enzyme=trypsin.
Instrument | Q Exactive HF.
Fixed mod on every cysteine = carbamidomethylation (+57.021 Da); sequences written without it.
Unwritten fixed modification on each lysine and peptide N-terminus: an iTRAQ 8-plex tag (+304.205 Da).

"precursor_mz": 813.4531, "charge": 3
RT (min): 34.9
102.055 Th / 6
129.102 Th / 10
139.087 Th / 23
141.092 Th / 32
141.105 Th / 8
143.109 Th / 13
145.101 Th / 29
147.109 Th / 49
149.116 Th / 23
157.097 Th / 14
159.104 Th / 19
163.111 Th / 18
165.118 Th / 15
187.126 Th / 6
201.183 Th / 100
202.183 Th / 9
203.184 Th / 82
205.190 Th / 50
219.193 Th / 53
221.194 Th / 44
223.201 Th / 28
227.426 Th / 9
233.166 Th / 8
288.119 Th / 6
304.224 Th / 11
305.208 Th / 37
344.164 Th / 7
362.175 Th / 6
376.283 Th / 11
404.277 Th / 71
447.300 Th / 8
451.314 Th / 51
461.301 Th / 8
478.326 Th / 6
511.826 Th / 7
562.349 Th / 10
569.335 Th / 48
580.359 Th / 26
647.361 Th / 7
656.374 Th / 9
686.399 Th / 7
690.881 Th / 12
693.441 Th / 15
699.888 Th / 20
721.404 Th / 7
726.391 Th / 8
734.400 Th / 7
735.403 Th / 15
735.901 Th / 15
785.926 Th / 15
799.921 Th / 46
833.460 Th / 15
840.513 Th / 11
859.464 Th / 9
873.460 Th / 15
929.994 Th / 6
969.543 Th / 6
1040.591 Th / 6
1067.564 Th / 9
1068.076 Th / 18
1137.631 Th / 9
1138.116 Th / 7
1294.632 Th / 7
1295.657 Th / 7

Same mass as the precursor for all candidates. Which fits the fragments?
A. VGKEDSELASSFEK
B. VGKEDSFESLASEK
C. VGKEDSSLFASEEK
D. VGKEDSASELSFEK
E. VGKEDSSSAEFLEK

E

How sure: very strong, 99%
Peak assignments:
mz,ion
404.277,b1+
451.314,y1+
569.335,b5++
799.921,b10++
580.359,y2+
699.888,b8++
735.901,b9++ M+1
693.441,y3+
735.403,b9++
873.460,b11++
690.881,b8-H2O++
840.513,y4+
376.283,a1+
562.349,y2-H2O+
656.374,b7++
461.301,b2+
726.391,b9-H2O++
447.300,b3++
647.361,b7-H2O++
734.400,int(GKED)
511.826,b4++
102.055,imm(E)
969.543,y5+
288.119,int(SAE)
929.994,b12++
1040.591,y6+